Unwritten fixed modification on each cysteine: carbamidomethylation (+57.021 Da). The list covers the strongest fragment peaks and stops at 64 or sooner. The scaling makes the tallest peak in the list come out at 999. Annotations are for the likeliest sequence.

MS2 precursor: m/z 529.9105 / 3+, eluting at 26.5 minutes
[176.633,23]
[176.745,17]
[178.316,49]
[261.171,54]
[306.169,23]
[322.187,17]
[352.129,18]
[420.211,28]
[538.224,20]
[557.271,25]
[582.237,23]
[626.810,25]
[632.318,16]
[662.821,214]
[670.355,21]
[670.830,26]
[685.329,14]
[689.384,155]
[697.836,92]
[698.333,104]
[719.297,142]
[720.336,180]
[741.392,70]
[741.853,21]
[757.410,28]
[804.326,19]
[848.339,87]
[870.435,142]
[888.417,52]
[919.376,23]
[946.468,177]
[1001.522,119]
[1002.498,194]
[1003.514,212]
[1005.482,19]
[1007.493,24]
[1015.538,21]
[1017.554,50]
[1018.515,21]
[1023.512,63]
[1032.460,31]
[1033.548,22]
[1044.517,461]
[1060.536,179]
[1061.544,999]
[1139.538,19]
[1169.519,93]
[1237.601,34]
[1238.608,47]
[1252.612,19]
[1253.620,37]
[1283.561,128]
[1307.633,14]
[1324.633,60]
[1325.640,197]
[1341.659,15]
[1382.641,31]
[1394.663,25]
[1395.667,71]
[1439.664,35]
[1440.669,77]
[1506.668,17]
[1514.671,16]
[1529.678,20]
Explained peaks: y2 +RF (322.187), y6 (757.410), y8 +HE (1023.512), y10 +VM (1253.620), y11^2+ +S (670.830), z2 +RF (306.169), z3 +N (420.211), z4 +H (557.271), z5 +L (670.355), z6 +A (741.392), z7 +E (870.435), z8 +H (1007.493), z10 +VM (1237.601), z11 +S (1324.633), z11^2+ (662.821), c3 +SCS (352.129), c5 +VM (582.237), c6 +H (719.297), c7 +E (848.339), c8 +A (919.376), c9 +L (1032.460), c10 +H (1169.519), c11 +N (1283.561), c12 +R (1439.664), c12^2+ (720.336), z9+H (1139.538), z10+H (1238.608), z11+H (1325.640)
Putative peptide: SCSVMHEALHNRF
Estimated probability: 99%
Molecular formula: C66H102N22O20S2
Mass error: +0.9 ppm
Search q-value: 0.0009
Protein: Immunoglobulin heavy constant gamma 3 (IGHG3, P01860)
Position in protein: 354-366
Stretches of unproven order: S1-C2, V4-M5

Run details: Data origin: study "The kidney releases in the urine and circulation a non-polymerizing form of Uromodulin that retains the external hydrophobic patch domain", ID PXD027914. Sampled organism(s): Homo sapiens. Digestion of the proteins employed chymotrypsin. MS2 fragmentation method: EThcD.